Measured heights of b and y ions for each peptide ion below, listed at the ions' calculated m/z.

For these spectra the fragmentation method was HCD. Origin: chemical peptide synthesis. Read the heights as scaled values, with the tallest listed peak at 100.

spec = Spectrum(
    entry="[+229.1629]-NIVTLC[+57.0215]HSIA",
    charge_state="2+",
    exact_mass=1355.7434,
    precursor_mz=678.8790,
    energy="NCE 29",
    mz=[290.171,344.213,427.230,457.297,534.297,556.366,577.813,587.261,634.355,657.413,770.497,900.461,930.528,1067.587],
    I=[2,2,11,5,38,10,100,3,25,11,15,4,36,3],
    label=["y3","b1","y4","b2","b7++","b3","b8++","y5","b9++","b4","b5","y8","b6","b7"]
)

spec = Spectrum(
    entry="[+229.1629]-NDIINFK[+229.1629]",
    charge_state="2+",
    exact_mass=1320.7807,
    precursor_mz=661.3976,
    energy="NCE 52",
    mz=[344.213,376.276,459.240,523.344,572.324,637.387,685.408,799.451],
    I=[21,9,100,4,11,3,2,1],
    label=["b1","y1","b2","y2","b3","y3","b4","b5"]
)

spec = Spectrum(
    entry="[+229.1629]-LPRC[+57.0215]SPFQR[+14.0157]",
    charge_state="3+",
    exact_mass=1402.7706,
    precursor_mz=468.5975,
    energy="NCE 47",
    mz=[189.135,281.161,298.708,317.193,343.254,378.723,422.239,464.262,531.269,544.300,561.314,596.408,648.346,808.377],
    I=[80,2,16,10,100,6,13,19,10,6,25,3,12,12],
    label=["y1","y4++","b3++","y2","b1","b4++","b5++","y3","y8++","b7++","y4","b3","y5","y6"]
)

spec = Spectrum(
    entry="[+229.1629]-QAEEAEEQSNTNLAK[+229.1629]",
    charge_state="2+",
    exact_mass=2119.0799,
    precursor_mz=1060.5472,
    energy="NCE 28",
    mz=[358.229,376.276,429.266,447.313,558.308,560.397,674.440,687.351,758.388,775.488,881.936,887.431,889.530,976.562,1016.473,1104.621,1144.532,1233.664,1345.607,1362.706,1433.743,1446.655,1560.698,1562.786,1673.782,1691.828,1744.819,1762.866],
    I=[63,100,31,70,53,26,27,60,40,25,5,51,20,44,55,36,34,28,8,13,23,5,6,11,7,5,12,9],
    label=["b1","y1","b2","y2","b3","y3","y4","b4","b5","y5","y14++","b6","y6","y7","b7","y8","b8","y9","b10","y10","y11","b11","b12","y12","b13","y13","b14","y14"]
)

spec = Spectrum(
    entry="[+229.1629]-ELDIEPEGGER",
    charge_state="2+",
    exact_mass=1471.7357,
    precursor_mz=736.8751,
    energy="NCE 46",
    mz=[175.119,304.162,359.213,361.183,418.204,472.297,547.247,587.324,644.300,700.408,773.342,829.450,886.427,1001.453,1114.537],
    I=[41,3,41,3,34,12,2,100,33,12,2,9,11,1,1],
    label=["y1","y2","b1","y3","y4","b2","y5","b3","y6","b4","y7","b5","y8","y9","y10"]
)

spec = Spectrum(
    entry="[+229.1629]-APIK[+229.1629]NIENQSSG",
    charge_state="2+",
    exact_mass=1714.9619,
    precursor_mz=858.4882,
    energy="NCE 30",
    mz=[301.207,378.162,398.260,492.205,511.344,548.368,612.889,621.247,669.911,708.388,733.940,777.456,820.972,848.374,868.602,982.645,1095.729,1205.632,1224.772,1338.815,1415.769],
    I=[91,3,3,5,10,26,62,2,50,21,100,76,45,2,8,5,5,6,10,5,44],
    label=["b1","y4","b2","y5","b3","b6++","b7++","y6","b8++","y11++","b9++","b10++","b11++","y8","b4","b5","b6","y9","b7","b8","y11"]
)

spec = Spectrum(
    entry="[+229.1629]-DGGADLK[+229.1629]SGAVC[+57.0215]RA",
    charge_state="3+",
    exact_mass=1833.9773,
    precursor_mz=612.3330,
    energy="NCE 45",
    mz=[246.156,345.197,402.219,406.187,459.240,505.255,530.277,539.305,558.327,576.292,595.847,601.843,630.353,633.314,645.304,653.361,665.872,715.406,720.346,745.901,758.388,795.422,1077.604],
    I=[18,77,16,10,23,8,22,4,20,5,24,8,39,11,100,2,32,6,20,12,14,7,3],
    label=["y2","b1","b2","y3","b3","y4","b4","y8++","b7++","y5","y9++","b8++","b9++","y6","b5","y10++","b10++","b11++","y7","y13++","b6","b12++","y8"]
)